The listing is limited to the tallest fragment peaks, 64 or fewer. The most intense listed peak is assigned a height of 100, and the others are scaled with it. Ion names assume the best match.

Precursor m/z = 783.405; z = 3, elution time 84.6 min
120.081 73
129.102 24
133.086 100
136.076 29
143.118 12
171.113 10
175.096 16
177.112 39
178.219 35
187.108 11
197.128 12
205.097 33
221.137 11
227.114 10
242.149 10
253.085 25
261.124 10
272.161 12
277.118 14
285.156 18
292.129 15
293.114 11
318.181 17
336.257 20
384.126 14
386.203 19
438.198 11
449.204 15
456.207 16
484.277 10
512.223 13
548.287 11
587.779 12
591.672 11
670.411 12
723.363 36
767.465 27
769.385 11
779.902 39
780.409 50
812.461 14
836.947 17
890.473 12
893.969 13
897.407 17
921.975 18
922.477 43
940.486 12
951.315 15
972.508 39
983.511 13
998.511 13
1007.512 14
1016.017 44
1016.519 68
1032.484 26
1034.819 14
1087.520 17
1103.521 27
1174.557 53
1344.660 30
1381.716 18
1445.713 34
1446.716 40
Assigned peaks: 120.081 Imm-F | 1016.519 y20++ 13C | 1174.557 y11+ | 780.409 y15++ 13C | 1016.017 y20++ | 1446.716 y14+ 13C | 779.902 y15++ | 972.508 y19++ | 723.363 y14++ | 1445.713 y14+ | 205.097 b2+ | 1344.660 y13+ | 136.076 Imm-Y | 1103.521 y10+ | 1032.484 y9+ | 253.085 y2+ | 386.203 internal TGNL | 921.975 y18++ | 285.156 internal GNL | 1381.716 y14-CH4SO+ | 318.181 b3+ | 384.126 y3+ | 1007.512 y20-NH3++ | 512.223 y4+ | 587.779 y11++ | 272.161 internal ITG | 242.149 internal GLA
Sequence: FGISTGNLITGLAAGAKTYKMSM(+15.99), 75%; or FGISTGNLITGLAAGAKTYKM(+15.99)SM, 25%
From protein: Carbamoyl-phosphate synthase [ammonia], mitochondrial (CPS1, P31327); Protein positions: 291-313; Measured neutral mass: 2347.193 Da

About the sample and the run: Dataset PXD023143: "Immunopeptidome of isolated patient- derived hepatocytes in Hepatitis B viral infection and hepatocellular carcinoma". Organism of origin: Homo sapiens. Experimental condition: extract: HLA-I bound peptides (immunoprecipitation). Digestion protocol: none (no protease). Instrument used: Orbitrap Fusion Lumos. Fragmentation used: HCD.